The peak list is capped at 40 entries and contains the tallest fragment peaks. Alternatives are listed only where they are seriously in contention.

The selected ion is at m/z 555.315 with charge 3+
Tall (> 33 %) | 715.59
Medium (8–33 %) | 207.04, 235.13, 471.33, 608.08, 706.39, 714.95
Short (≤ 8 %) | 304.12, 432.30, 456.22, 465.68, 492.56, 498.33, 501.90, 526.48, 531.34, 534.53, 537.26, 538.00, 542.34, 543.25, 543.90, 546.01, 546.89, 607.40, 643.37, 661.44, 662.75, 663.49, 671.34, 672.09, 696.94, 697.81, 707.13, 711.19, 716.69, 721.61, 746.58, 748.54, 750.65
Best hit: SFSQPDLLHQDLK(+4)K(+4) (prob. 0.65)
Fragment ions: a2 = 207.04, b2 = 235.13, b3-H2O = 304.12, y12-H2O+++ = 471.33, y10++ = 608.08, y11++ = 672.09, y12-H2O++ = 706.39, y12++ = 715.59

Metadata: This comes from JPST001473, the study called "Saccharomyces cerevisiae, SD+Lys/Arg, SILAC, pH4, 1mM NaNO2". This sample is of Saccharomyces cerevisiae origin. Recorded for this sample: material: whole cells; medium: SD medium pH 4.0 with arginine and lysine; time: 1 h; extract: SDS-PAGE gel slice, trypsin digest; silac mix: light untreated control and heavy 1 mM NaNO2. Protein cleavage by trypsin. Spectra were acquired by CID fragmentation; the instrument was LTQ Orbitrap. Low-resolution MS/MS; allow 0.5 m/z on fragment masses.